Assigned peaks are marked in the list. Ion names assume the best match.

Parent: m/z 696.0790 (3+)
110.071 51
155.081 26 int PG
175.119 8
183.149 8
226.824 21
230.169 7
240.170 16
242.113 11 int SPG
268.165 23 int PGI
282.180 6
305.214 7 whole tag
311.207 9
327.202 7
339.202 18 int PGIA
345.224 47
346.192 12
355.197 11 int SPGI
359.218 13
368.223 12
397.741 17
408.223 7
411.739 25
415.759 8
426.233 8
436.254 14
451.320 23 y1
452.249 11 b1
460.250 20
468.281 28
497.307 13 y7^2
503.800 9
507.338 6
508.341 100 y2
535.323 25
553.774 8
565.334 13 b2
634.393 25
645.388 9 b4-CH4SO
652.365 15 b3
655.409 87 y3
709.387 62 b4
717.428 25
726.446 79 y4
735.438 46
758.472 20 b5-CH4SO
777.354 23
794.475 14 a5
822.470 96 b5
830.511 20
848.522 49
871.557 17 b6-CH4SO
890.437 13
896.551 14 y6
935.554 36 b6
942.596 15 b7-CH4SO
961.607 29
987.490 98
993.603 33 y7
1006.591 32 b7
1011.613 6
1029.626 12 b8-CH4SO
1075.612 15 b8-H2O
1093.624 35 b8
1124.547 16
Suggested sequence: [TMTpro]-M[Oxidation]ISGILASPGIAFGK[TMTpro]
Confidence in the match: 99%
Modifications: a TMTpro tag on the N-terminus, oxidation on M1 and a TMTpro tag on K15
Backbone bonds with an ion: 13 of 14
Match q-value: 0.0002
Observed mass: 2085.215 Da
Order not fixed by the main ion series: G10-I11
Likely interfering peptide: [TMTpro]-MVVTLIHPIAMDDGLR, charge 3, m/z 695.72; its peaks: y1 at 175.12, y3 at 345.22, y4 at 460.25, b2 at 535.32, b3 at 634.39, b4 at 735.44, y7 at 777.35, b5 at 848.52, y8 at 890.44, b6 at 961.61, y9 at 987.49, y10 at 1124.55

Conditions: Cleavage enzyme: trypsin. Data were collected on Orbitrap Fusion Lumos.